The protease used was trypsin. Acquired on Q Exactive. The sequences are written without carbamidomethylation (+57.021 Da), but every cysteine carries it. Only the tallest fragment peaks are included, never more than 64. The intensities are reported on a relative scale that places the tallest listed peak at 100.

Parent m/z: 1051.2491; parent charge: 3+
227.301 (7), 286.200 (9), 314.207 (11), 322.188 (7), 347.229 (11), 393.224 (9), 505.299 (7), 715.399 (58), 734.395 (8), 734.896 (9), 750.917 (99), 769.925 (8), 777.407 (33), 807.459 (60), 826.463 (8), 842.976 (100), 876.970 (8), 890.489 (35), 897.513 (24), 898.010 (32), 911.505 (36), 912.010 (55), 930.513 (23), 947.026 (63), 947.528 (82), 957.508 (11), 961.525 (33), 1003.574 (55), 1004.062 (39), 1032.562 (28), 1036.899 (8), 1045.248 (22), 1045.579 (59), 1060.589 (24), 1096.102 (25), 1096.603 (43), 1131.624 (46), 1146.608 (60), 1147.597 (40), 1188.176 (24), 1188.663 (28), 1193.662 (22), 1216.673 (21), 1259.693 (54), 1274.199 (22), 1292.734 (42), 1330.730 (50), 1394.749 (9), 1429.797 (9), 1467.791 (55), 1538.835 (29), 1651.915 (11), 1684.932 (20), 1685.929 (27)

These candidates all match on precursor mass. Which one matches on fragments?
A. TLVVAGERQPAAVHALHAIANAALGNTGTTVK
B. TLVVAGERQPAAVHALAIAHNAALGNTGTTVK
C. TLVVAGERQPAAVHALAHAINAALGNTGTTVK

Select C (TLVVAGERQPAAVHALAHAINAALGNTGTTVK). Looking at matched b and y ions, we get 27 for A, 29 for B and 33 for C.

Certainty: very high
Explained peaks: 314.207 is b3, 322.188 is int HAL, 347.229 is y3, 393.224 is int HALA, 505.299 is y5, 715.399 is b14 2+, 734.395 is y15 2+, 734.896 is y15 2+ M+1, 750.917 is b15 2+, 769.925 is y16 2+, 777.407 is y8, 807.459 is b16 2+, 826.463 is b8, 842.976 is b17 2+, 890.489 is y9, 911.505 is b18 2+, 912.010 is b18 2+ M+1, 930.513 is y19 2+, 947.026 is b19 2+, 947.528 is b19 2+ M+1, 961.525 is y10, 1003.574 is b20 2+, 1032.562 is y11, 1045.248 is prec-H2O 3+, 1045.579 is prec-NH3 3+, 1060.589 is b21 2+, 1096.102 is b22 2+, 1096.603 is b22 2+ M+1, 1131.624 is b23 2+, 1146.608 is y12, 1188.176 is b24 2+, 1193.662 is b12, 1216.673 is b25 2+, 1259.693 is y13, 1292.734 is b13, 1330.730 is y14, 1394.749 is b29-NH3 2+, 1429.797 is b14, 1467.791 is y15, 1538.835 is y16, 1651.915 is y17, 1684.932 is b17, 1685.929 is b17 M+1